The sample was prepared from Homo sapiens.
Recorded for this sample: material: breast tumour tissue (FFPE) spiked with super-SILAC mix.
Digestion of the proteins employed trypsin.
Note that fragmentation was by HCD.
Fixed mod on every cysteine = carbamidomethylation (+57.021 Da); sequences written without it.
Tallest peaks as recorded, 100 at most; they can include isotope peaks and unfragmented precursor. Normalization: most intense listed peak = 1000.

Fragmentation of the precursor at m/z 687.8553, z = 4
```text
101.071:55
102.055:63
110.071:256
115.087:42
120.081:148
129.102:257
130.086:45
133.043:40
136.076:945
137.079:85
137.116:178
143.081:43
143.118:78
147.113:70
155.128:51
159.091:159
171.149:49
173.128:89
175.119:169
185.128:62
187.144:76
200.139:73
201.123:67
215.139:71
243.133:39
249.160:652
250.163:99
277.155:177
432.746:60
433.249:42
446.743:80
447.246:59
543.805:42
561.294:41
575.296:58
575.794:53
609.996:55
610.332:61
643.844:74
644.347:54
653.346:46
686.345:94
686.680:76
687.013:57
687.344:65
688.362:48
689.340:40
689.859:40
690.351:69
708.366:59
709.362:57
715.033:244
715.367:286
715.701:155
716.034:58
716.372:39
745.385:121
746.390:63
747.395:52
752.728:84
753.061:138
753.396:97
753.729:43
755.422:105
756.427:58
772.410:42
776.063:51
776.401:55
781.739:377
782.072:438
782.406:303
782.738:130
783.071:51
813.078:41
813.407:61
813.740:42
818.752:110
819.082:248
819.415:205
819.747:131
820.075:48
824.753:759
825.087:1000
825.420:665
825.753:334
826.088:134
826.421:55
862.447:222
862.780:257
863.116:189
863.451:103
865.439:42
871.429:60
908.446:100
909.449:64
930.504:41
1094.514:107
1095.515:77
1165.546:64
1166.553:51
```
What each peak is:
ion	m/z
y1	175.119
y7	930.504
y8++	543.805
y10++	643.844
y11++	708.366
y12++	772.410
y14+++	609.996
y17+++	715.033
y18+++	752.728
y19+++	781.739
y20+++	824.753
y21+++	862.447
b2	277.155
a2	249.160
SL-CO internal	173.128
SL internal	201.123
LE-CO internal	215.139
LE internal	243.133
Imm-Q	101.071
Imm-E	102.055
Imm-Y	136.076
Imm-Y isotope	137.079
a2 isotope	250.163
y14+++ isotope	610.332
y10++ isotope	644.347
y17+++ isotope	715.367
y17+++ 2nd isotope	715.701
y17+++ 3rd isotope	716.034
y18+++ isotope	753.061
y18+++ 2nd isotope	753.396
y18+++ 3rd isotope	753.729
y19+++ isotope	782.072
y19+++ 2nd isotope	782.406
y19+++ 3rd isotope	782.738
y20+++ isotope	825.087
y20+++ 2nd isotope	825.420
y20+++ 3rd isotope	825.753
y21+++ isotope	862.780
y21+++ 2nd isotope	863.116
y21+++ 3rd isotope	863.451
First choice: YLESLGEEQRKEAERKLEEQQR - confident, 99%
Theoretical neutral mass: 2747.3838 Da
Bonds covered: 12 of 21
Source protein: Nucleobindin-1 (NUCB1, Q02818)
Residues: 190-211
Order not shown by the fragments: G6-E8, Q9-R10, A13-E14, K16-Q21